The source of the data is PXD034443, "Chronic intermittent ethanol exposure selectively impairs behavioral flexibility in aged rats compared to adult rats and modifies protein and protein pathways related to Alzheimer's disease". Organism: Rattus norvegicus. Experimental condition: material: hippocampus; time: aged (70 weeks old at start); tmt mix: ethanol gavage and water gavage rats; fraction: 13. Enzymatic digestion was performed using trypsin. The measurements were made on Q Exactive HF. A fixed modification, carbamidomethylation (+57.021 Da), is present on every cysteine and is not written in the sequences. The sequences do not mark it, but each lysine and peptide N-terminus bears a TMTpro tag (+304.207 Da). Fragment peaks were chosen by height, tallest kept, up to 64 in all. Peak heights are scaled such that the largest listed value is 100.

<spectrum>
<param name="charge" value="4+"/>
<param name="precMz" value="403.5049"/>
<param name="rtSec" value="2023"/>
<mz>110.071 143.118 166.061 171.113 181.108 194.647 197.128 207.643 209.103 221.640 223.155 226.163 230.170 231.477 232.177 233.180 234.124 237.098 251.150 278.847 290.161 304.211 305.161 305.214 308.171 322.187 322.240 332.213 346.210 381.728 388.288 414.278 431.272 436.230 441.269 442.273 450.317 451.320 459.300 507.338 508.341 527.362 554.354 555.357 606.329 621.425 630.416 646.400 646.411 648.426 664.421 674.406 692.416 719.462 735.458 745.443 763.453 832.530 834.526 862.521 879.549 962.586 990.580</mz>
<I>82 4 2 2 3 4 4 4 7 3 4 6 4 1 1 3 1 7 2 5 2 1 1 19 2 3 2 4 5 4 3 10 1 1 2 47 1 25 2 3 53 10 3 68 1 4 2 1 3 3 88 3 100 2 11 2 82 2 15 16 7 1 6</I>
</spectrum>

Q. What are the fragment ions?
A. y1 +K at 451.32, y1(2+) at 226.16, y2 +G at 508.34, y3 +I at 621.43, b1 +H at 442.27, b1(2+) at 221.64, b2 +L at 555.36, b3 +H at 692.42, b3(3+) at 231.48, b4 +A at 763.45, b5 +V at 862.52, b6 +Q at 990.58, b3-18 at 674.41, b4-18 at 745.44, a1 at 414.28, a2 at 527.36, a3 at 664.42, a4 at 735.46, a5 at 834.53, a6 at 962.59, internal AV-28 at 143.12, internal AV at 171.11, internal HA-28 at 181.11, internal HA at 209.10, internal LH-28 at 223.16, internal LH at 251.15, internal HAV at 308.17, internal LHA at 322.19, internal HAVQ at 436.23, H immonium at 110.07, tag ion at 305.21

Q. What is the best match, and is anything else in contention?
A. {"HLHAVQIGK": "very strong, 99%"}

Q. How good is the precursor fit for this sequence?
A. A theoretical m/z of 403.5051 puts the error at -0.5 ppm.

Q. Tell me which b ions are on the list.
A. b1, b2, b3, b4, b5 and b6.